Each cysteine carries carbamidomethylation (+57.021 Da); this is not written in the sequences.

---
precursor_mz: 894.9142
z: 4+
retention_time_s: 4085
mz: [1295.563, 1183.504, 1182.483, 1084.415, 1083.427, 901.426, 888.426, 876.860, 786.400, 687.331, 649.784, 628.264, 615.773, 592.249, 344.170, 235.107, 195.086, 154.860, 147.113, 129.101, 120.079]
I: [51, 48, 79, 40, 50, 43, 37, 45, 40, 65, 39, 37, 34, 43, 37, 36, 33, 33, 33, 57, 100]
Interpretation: FLDDHPGGDEVILTSTGKDATDDFEDVGHSSTAK (uncertain, 60%) or something unlisted (uncertain, 40%)
Measured neutral mass: 3575.628 Da
Labelled peaks:
immonium F	120.079
y1-H2O	129.101
y1	147.113
internal GH	195.086
y7^2+	344.170
b5	628.264
y7	687.331
y8	786.400
y9	901.426
b10	1083.427
b11	1182.483
b12	1295.563

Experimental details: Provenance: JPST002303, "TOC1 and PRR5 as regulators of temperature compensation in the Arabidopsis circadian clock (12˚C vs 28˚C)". The specimen is from Arabidopsis thaliana. Peptides were generated by digestion with trypsin. Measured on Orbitrap Exploris 480 (HCD).